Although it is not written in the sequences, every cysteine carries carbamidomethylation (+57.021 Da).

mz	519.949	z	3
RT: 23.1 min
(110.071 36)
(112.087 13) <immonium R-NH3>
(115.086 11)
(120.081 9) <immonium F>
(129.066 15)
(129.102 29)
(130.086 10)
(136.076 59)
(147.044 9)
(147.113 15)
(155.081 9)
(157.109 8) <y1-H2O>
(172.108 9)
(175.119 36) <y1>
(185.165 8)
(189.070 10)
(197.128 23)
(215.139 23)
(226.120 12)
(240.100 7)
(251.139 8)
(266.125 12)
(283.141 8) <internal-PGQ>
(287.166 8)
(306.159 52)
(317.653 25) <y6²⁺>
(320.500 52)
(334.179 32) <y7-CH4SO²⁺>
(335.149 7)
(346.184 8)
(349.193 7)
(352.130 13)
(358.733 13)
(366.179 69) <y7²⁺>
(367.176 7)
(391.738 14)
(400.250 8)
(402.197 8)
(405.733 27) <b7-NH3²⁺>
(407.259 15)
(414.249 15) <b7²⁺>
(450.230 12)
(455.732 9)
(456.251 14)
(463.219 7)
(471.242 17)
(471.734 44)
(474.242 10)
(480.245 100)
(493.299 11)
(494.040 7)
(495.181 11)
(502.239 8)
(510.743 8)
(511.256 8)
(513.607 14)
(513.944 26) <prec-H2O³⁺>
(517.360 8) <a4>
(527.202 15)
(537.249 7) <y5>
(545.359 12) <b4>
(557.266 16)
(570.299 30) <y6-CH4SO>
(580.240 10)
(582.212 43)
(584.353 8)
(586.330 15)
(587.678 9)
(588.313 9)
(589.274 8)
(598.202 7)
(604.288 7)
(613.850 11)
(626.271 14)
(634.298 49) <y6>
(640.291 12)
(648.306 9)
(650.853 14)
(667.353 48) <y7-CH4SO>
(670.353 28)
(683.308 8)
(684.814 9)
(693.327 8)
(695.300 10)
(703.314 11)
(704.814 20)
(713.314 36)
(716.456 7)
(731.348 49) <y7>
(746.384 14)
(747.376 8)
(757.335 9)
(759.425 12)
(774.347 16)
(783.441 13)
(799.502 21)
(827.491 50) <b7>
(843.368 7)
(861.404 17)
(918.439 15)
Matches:
1) RFKLPGQPPASM(+15.99)GR | 90%
Mods: oxidation on M12; Chemical formula: C68H112N22O18S; Monoisotopic mass: 1556.8246 Da; Matched intensity: 29%; Taxon: Mus musculus; Order not fixed by the main ion series: R1-L4, P5-Q7, A10-G13

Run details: Organisms in this study: Homo sapiens and Mus musculus. The protein sample was treated with trypsin for digestion. Tandem mass spectra were obtained by HCD.